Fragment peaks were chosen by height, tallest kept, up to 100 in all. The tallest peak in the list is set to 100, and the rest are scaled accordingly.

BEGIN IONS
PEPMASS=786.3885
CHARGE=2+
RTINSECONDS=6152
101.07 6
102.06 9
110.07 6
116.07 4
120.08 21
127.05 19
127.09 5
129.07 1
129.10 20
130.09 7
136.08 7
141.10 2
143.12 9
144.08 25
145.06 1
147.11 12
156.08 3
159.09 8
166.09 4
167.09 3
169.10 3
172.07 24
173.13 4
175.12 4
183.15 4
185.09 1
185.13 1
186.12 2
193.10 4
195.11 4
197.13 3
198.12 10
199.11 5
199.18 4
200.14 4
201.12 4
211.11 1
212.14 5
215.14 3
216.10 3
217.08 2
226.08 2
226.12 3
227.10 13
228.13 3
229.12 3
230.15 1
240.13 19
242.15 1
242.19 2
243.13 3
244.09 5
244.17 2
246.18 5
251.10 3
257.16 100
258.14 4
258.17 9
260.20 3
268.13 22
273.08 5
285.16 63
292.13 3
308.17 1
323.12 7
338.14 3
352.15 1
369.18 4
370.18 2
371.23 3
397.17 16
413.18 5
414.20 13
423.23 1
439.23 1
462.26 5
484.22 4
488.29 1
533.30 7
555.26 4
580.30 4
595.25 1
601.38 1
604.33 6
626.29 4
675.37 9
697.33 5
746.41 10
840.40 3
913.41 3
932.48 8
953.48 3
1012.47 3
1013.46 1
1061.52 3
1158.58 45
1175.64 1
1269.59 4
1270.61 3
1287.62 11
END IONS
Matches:
#1 [Carbamidomethyl]-NLEPEWAAAASEVK, 80%
Precursor neutral mass: 1570.762 Da
Assigned peaks: 147.11 = y1, 246.18 = y2, 462.26 = y4, 533.30 = y5, 604.33 = y6, 675.37 = y7, 746.41 = y8, 932.48 = y9, 1061.52 = y10, 1158.58 = y11, 1287.62 = y12, 172.07 = b1, 285.16 = b2, 414.20 = b3, 129.10 = y1-H2O, 130.09 = y1-NH3, 1270.61 = y12-NH3, 268.13 = b2-NH3, 397.17 = b3-NH3, 144.08 = a1, 257.16 = a2, 199.11 = int EP-CO, 201.12 = int EV-CO, 211.11 = int EV-H2O, 215.14 = int LE-CO, 217.08 = int SE, 227.10 = int EP, 229.12 = int EV, 243.13 = int LE, 413.18 = int PEW, 484.22 = int PEWA, 555.26 = int PEWAA, 626.29 = int PEWAAA, 102.06 = imm(E), 159.09 = imm(W)

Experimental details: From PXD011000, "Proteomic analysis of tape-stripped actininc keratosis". Source organism: Homo sapiens. The study evaluates tape stripping of the stratum corneum as a non-invasive way to profile the skin proteome in actinic keratosis. Tape strips from lesional and normal skin of five patients were analysed by label-free LC-MS/MS, each in two technical replicate injections. Recorded for this sample: material: skin stratum corneum (tape strip); clinical group: actinic keratosis lesion. The digest was prepared with trypsin. Instrument and fragmentation method: Q Exactive, HCD.